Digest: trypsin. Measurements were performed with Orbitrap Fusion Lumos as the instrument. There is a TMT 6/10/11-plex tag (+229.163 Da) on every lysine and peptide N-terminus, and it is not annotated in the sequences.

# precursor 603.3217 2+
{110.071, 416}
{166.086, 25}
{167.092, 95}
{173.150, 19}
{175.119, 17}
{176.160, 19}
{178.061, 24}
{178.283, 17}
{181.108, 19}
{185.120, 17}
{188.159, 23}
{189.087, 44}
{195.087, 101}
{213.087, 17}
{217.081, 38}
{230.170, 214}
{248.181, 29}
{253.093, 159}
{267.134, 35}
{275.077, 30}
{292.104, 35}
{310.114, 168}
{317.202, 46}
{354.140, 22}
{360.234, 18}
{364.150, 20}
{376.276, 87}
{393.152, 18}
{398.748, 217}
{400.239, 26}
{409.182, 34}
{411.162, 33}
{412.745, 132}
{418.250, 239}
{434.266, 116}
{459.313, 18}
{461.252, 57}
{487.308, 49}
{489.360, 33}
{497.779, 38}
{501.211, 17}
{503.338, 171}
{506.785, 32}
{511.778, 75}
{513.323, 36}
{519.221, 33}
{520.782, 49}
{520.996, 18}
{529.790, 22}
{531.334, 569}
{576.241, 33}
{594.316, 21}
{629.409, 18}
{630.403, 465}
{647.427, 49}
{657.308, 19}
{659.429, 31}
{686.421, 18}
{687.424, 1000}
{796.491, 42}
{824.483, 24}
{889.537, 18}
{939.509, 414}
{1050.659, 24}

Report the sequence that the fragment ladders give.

The uncharged mass of the precursor at m/z 603.3217 (2+) is 1204.629 Da.

Series: y; read from: C-terminus; start: water plus a proton (19.018):
y1 166.086: +147.068 = F
y2 267.134: +101.048 = T
y4 519.221: +252.087 = possibly D + H (order not shown)
y5 576.241: +57.020 = G
Intact peptide (MH+) less the final y ion: 629.40 = unidentified residues

b ions in order from the N-terminus, measured from a proton (1.007):
b1 317.202: +316.195 = S with the terminal +229.16
b2 418.250: +101.048 = T
b3 531.334: +113.084 = L/I
b4 630.403: +99.069 = V
b5 687.424: +57.021 = G
b6 824.483: +137.059 = H
b7 939.509: +115.026 = D
Gap between the last b ion and the whole peptide (MH+, less water): 248.12 = possibly F + T (order not shown)

The assignment is STLVGHDTF, and calculation gives its mass as 1204.629 Da. The ladders do not distinguish L from I.

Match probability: 99%
Peak identities: 110.071 imm H; 166.086 y1; 167.092 int(GH-CO); 189.087 int(DT-CO); 195.087 int(GH); 217.081 int(DT); 230.170 tag ion; 253.093 int(HD); 267.134 y2; 310.114 int(GHD); 317.202 b1; 354.140 int(HDT); 364.150 y3-H2O; 400.239 b2-H2O; 409.182 int(VGHD); 411.162 int(GHDT); 412.745 b6^2; 418.250 b2; 461.252 b7-H2O^2; 501.211 y4-H2O; 503.338 a3; 511.778 b8-H2O^2; 513.323 b3-H2O; 519.221 y4; 520.782 b8^2; 531.334 b3; 576.241 y5; 594.316 parent-H2O^2; 630.403 b4; 659.429 a5; 687.424 b5; 796.491 a6; 824.483 b6; 939.509 b7